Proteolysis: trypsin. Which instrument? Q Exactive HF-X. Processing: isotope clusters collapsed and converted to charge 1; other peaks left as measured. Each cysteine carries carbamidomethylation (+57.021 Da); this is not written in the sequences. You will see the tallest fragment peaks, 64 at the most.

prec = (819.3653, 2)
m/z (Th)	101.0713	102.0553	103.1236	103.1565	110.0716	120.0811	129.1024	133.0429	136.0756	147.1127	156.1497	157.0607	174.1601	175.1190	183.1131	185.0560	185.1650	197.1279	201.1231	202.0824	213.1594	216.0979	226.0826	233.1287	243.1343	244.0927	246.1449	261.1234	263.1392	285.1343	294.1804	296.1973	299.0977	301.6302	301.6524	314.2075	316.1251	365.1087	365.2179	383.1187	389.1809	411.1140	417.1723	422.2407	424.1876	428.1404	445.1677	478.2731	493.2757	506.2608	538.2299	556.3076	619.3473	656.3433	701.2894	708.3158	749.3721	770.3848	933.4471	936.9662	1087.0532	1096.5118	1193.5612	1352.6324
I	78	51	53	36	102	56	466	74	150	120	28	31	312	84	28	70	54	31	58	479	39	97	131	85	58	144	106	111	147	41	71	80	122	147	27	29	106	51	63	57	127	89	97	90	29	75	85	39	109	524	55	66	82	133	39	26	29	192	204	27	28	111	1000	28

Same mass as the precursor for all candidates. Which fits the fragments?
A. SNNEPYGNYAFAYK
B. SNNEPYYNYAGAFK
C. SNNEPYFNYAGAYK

Selected: B, SNNEPYYNYAGAFK.

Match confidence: high
Assigned peaks:
y10 1193.5612
b2 202.0824
y1-H2O 129.1024
y8 933.4471
y7 770.3848
immonium Y 136.0756
NE internal 244.0927
y6 656.3433
NE-H2O internal 226.0826
b3-NH3 299.0977
y1 147.1127
PY internal 261.1234
y9 1096.5118
y5 493.2757
b3 316.1251
a4 417.1723
NE-CO internal 216.0979
y4 422.2407
PY-CO internal 233.1287
b4 445.1677
b4-NH3 428.1404
y2 294.1804
b2-NH3 185.0560
y3 365.2179
immonium F 120.0811
PYYN internal 538.2299
immonium E 102.0553
PYYNY internal 701.2894
PYY internal 424.1876